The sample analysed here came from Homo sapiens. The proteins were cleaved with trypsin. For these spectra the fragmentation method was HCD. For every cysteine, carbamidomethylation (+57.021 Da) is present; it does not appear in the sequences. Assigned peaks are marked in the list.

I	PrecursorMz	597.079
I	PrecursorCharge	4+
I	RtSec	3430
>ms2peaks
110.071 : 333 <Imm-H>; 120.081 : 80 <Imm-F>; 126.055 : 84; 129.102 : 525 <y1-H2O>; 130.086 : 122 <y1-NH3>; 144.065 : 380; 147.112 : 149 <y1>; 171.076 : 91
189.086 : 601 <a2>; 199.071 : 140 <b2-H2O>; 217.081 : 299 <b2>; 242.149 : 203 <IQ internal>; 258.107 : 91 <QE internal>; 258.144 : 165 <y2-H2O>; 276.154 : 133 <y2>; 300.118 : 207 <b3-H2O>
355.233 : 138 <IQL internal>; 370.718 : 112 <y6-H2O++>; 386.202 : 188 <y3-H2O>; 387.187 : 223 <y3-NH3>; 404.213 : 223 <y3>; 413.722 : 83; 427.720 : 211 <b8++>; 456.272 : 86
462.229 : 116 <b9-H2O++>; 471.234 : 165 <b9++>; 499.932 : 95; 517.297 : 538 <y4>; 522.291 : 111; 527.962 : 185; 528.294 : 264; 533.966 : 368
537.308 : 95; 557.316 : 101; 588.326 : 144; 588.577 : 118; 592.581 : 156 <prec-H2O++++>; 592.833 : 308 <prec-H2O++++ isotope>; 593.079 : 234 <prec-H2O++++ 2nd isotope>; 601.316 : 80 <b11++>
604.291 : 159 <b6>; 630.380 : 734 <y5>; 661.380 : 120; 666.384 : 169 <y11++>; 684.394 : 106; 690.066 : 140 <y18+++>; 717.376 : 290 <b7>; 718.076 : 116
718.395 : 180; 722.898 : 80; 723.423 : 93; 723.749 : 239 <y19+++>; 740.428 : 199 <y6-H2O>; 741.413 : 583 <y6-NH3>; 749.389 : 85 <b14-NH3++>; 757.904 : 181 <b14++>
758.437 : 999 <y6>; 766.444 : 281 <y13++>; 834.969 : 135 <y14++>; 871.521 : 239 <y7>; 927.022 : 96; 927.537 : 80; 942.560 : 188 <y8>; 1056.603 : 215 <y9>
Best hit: DTTSKAIHSIFKNAIQLLQEK
Confidence: 0.99
Next best: n/a
PTMs: none
Chemical formula: C106H177N29O33
Calculated mass: 2384.3064 Da
Backbone bonds with an ion: 17 of 20
From protein: CST complex subunit STN1 (STN1, Q9H668)
Location: 257-277
Observed mass: 2384.287 Da